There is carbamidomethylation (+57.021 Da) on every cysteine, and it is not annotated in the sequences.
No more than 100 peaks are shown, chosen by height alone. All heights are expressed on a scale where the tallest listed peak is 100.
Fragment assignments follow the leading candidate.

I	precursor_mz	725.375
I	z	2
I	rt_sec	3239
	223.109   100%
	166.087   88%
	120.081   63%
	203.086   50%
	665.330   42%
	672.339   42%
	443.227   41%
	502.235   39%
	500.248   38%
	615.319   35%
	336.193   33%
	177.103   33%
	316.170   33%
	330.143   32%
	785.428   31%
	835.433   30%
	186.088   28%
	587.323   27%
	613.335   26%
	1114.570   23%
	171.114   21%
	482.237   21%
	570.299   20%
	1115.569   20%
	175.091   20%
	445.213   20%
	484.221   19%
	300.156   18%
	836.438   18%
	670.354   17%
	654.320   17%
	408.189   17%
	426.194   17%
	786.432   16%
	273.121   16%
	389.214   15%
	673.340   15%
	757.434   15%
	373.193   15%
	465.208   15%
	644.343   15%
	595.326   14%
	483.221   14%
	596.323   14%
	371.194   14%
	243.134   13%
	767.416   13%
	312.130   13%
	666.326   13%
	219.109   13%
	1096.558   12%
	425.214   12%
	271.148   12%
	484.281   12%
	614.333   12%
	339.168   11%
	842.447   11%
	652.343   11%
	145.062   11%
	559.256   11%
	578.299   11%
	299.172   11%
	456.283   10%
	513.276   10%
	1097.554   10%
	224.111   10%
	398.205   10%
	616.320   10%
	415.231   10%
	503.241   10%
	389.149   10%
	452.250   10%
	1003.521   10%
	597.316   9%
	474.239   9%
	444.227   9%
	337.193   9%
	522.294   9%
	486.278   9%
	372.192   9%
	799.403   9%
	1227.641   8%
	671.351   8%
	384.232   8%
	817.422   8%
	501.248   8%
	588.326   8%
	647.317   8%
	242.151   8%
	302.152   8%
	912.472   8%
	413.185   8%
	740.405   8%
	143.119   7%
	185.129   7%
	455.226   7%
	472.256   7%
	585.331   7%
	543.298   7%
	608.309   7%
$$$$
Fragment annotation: y1 at 166.087, y2 at 223.109, y3 at 336.193, y6 at 608.309, y7 at 665.330, y9 at 835.433, b2 at 203.086, b3 at 316.170, b4 at 445.213, b5 at 502.235, b6 at 615.319, b7 at 672.339, b8 at 785.428, b9 at 842.447, b12 at 1114.570, b13 at 1227.641, y7-H2O at 647.317, y9-H2O at 817.422, b5-H2O at 484.221, b8-H2O at 767.416, b12-H2O at 1096.558, a2 at 175.091, a5 at 474.239, a6 at 587.323, a7 at 644.343, a8 at 757.434, internal GI-CO at 143.119, internal GS at 145.062, internal GI at 171.114, internal AL at 185.129, internal GQ at 186.088, internal QL at 242.151, internal LE at 243.134, internal SGQ at 273.121, internal GQL at 299.172, internal LEG at 300.156, internal GSGQ at 330.143, internal ALEG at 371.194, immonium F at 120.081, y2 isotope at 224.111, b5 isotope at 503.241, a6 isotope at 588.326, b6 isotope at 616.320, b7 isotope at 673.340, b8 isotope at 786.432, y9 isotope at 836.438, b12-H2O isotope at 1097.554, b12 isotope at 1115.569
Assignment: MALEGIGIGSGQLGF
Confidence in the match: near certain, 99%
Mods: none; Chemical formula: C64H104N16O20S; Calculated mass: 1448.7334 Da; Share of listed intensity explained: 62%; Backbone bonds with an ion: 11 of 14; Species: Homo sapiens; Order taken from the database: M1-A2, S10-Q12

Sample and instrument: This sample is of Homo sapiens origin. Ions fragmented via HCD.